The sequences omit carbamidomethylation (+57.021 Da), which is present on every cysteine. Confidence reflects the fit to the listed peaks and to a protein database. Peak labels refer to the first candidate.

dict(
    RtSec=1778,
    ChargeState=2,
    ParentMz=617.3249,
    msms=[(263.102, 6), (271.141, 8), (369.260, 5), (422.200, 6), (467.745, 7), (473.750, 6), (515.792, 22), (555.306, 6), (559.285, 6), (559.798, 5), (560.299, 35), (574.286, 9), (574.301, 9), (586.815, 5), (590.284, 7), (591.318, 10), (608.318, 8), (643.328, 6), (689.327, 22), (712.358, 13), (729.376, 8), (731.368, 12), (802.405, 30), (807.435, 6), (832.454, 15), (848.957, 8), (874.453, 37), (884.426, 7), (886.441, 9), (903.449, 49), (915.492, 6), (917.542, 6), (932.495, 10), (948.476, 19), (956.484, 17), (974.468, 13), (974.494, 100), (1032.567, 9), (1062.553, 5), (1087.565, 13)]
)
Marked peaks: 591.318 y(6), 948.476 y(10), 643.328 b(7), 903.449 b(9), 974.494 b(10), 1087.565 b(11), 886.441 b(9)-NH3, 956.484 b(10)-H2O, 608.318 prec-H2O 2+
Best match: TALDKGGPYALGA [probable, 90%]
Molecular formula: C55H88N14O18 | Share of listed intensity explained: 40% | Bond coverage: 5 of 12 | Protein match: glutathione transferase (CCNA_03185, A0A0H3CBN5) | Protein positions: 196-208 | Residues whose order the peaks leave open: T1-L3, D4-G7, P8-Y9, G12-A13

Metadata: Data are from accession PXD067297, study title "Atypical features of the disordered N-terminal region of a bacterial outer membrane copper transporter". Organism: Caulobacter vibrioides NA1000. Sample details: strain: NA1000; medium: PYE. Digest: trypsin. The mass spectrometer was timsTOF Pro.